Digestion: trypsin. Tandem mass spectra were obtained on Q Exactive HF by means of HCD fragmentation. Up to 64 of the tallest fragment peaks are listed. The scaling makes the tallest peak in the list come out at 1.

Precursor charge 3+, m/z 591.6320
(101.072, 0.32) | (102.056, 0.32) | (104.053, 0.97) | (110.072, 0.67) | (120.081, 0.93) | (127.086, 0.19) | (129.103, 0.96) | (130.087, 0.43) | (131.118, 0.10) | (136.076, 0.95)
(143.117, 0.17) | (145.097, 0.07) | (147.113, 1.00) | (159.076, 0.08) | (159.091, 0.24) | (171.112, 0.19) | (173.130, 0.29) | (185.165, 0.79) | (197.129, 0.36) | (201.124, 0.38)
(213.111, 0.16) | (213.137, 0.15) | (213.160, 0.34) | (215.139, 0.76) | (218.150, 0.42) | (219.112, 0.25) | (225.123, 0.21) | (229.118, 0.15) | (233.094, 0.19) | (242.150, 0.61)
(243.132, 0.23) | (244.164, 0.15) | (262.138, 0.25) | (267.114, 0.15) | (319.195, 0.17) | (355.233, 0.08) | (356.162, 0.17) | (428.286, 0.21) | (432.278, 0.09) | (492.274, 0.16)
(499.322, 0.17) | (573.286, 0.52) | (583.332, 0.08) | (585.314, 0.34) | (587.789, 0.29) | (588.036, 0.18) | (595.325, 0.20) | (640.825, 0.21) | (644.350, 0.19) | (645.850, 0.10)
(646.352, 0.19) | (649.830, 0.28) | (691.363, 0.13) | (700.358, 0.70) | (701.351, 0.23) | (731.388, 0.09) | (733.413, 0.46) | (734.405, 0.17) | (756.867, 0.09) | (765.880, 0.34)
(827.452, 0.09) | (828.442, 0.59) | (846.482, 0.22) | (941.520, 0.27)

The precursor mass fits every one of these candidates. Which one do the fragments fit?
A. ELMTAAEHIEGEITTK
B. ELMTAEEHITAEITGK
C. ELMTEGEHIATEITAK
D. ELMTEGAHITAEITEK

Selected: C, ELMTEGEHIATEITAK. b and y ion matches: 5 for A, 5 for B, 12 for C and 6 for D.

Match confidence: 0.99
Fragment assignments: a1 (102.06); imm. M (104.05); imm. H (110.07); y1-18 (129.10); y1-17 (130.09); y1 (147.11); y2-17 (201.12); a2 (215.14); y2 (218.15); b2-18 (225.12); MT internal (233.09); b2 (243.13); y3 (319.20); b3-18 (356.16); y4 (432.28); y9^2 (492.27); y11^2 (585.31); y12-18^2 (640.83); y6-18 (644.35); y12^2 (649.83); y13-18^2 (691.36); y13^2 (700.36); y7 (733.41); y14-18^2 (756.87); y14^2 (765.88); y8 (846.48)